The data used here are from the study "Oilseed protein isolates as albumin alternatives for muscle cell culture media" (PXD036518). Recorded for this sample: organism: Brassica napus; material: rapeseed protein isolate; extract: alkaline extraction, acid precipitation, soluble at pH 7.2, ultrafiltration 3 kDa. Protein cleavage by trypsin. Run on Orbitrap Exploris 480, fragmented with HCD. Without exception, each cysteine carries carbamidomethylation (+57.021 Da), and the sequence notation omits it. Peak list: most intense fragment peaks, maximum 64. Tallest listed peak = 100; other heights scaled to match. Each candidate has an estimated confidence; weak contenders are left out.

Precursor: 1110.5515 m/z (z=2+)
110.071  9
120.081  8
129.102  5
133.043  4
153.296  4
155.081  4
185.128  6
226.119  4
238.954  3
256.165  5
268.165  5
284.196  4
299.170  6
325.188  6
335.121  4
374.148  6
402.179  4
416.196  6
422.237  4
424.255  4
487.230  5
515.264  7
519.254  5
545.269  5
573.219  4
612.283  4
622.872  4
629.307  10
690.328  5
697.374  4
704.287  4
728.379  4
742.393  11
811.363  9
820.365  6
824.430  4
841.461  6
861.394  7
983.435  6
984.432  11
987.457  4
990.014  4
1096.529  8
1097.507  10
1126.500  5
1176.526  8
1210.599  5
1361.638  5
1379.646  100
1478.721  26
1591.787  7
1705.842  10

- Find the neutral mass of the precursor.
  By the relation M = (m/z − 1.00728) × 2, M is 2219.088 Da.

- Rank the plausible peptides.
  LAACVNIVPGVESVYEWEGK
Estimated confidence: firm, 99%

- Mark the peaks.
  y1-H2O 129.102
immonium C(cam) 133.043
internal PG 155.081
b2 185.128
b3 256.165
internal CVN 374.148
internal AACV 402.179
b4 416.196
internal NIVP 424.255
internal CVNI 487.230
b5 515.264
y4 519.254
b6-NH3 612.283
b6 629.307
y12++ 690.328
b7 742.393
y6 811.363
b8-NH3 824.430
b8 841.461
y9 1126.500
y12-H2O 1361.638
y12 1379.646
y13 1478.721
y14 1591.787
y15 1705.842

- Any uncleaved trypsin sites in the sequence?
  None.

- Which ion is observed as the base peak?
  The peak at m/z 1379.646 belongs to y12, i.e. the last 12 residues (PGVESVYEWEGK), charge 1+.

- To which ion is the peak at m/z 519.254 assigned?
  m/z 519.254 = y4; the last 4 residues (WEGK), charge 1+.

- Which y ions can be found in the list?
  y4, y6, y9, y12, y13, y14 and y15.